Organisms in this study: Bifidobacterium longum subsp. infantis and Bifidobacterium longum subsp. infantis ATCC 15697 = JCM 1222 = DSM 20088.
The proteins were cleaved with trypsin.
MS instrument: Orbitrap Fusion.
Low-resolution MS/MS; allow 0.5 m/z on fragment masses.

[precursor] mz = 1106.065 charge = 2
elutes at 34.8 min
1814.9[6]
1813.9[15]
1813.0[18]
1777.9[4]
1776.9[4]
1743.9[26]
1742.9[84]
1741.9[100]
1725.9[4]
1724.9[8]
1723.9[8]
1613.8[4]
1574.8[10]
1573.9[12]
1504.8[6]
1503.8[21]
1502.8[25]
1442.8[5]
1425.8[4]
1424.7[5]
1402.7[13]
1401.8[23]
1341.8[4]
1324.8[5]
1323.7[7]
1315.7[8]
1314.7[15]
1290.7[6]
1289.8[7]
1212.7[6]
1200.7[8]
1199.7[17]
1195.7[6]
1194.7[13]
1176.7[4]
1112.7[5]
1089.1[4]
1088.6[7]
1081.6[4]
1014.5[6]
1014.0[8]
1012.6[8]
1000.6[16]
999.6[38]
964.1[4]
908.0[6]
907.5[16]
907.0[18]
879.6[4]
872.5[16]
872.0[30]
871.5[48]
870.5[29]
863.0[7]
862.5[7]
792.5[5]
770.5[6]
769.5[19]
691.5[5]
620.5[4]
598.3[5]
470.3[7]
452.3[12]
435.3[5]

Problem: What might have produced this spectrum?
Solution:
1) LATIAPAATSDSIETGNYLFR (0.99)

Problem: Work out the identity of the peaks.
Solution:
- y3, 435.3
- y4, 598.3
- y6, 769.5
- y7, 870.5
- y8, 999.6
- y9, 1112.7
- y10, 1199.7
- y11, 1314.7
- y12, 1401.8
- y13, 1502.8
- y14, 1573.9
- y16, 1741.9
- y16^2+, 871.5
- y17, 1813.0
- y17^2+, 907.0
- y19^2+, 1014.0
- b5, 470.3
- b11, 1012.6
- b13, 1212.7
- b14, 1341.8
- b15, 1442.8
- b17, 1613.8
- b18, 1776.9
- y16-H2O, 1723.9
- y16-H2O^2+, 862.5
- b5-H2O, 452.3
- b7-H2O, 620.5
- b8-H2O, 691.5
- b9-H2O, 792.5
- b10-H2O, 879.6
- b12-H2O, 1081.6
- b13-H2O, 1194.7
- b14-H2O, 1323.7
- b15-H2O, 1424.7
- y6 isotope, 770.5
- y8 isotope, 1000.6
- b13-H2O isotope, 1195.7
- y10 isotope, 1200.7
- y11 isotope, 1315.7
- y12 isotope, 1402.7
- y13 isotope, 1503.8
- y14 isotope, 1574.8
- y16 isotope, 1742.9
- b18 isotope, 1777.9
- y17 isotope, 1813.9

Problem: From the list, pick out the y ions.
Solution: y3, y4, y6, y7, y8, y9, y10, y11, y12, y13, y14, y16, y17 and y19.

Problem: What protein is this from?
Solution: Extracellular ligand-binding receptor (Blon_0577, B7GPF8, Bifidobacterium longum), residues 137 to 157.

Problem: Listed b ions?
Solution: b5, b11, b13, b14, b15, b17 and b18.

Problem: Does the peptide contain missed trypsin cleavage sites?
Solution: None.